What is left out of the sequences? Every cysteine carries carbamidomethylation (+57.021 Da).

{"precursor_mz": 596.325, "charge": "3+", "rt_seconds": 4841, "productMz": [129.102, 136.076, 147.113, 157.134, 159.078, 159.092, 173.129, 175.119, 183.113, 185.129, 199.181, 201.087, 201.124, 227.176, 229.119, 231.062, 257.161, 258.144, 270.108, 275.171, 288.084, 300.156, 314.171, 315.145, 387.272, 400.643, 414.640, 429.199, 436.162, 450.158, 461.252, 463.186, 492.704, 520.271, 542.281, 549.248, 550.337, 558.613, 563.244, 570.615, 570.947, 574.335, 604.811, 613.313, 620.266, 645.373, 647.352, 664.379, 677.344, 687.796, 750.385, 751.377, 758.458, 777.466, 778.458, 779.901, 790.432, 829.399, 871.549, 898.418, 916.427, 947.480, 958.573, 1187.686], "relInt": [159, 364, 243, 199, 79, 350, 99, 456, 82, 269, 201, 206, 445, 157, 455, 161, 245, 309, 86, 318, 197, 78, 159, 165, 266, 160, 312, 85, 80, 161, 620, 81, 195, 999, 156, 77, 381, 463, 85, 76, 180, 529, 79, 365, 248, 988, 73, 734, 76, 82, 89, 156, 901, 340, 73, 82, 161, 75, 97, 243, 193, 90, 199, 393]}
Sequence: LDIAESAESLLALWQK
Chance of being right: 99%
Theoretical neutral mass: 1785.9513 Da
Matched intensity: 42%
Source protein: UDP-N-acetylenolpyruvoylglucosamine reductase (murB, Q7MYE5)
Protein positions: 19-34
Taxon: Photorhabdus laumondii
Measured neutral mass: 1785.953 Da
Order not fixed by the main ion series: L1-D2, I3-E5, S6-E8
Fragment annotation: y1-H2O = 129.102; y1 = 147.113; immonium W = 159.092; a2 = 201.124; b2 = 229.119; y2-H2O = 257.161; y2-NH3 = 258.144; y2 = 275.171; internal-DIA = 300.156; internal-IAE = 314.171; internal-DIAE = 429.199; y3 = 461.252; b5 = 542.281; y4 = 574.335; y5 = 645.373; y6 = 758.458; b8 = 829.399; y7 = 871.549; b9-H2O = 898.418; b9 = 916.427; y8 = 958.573

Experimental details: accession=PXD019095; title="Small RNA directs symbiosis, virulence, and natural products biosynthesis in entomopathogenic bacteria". The biological material was derived from Photorhabdus laumondii. The protease used was trypsin. Spectra were acquired on Q Exactive.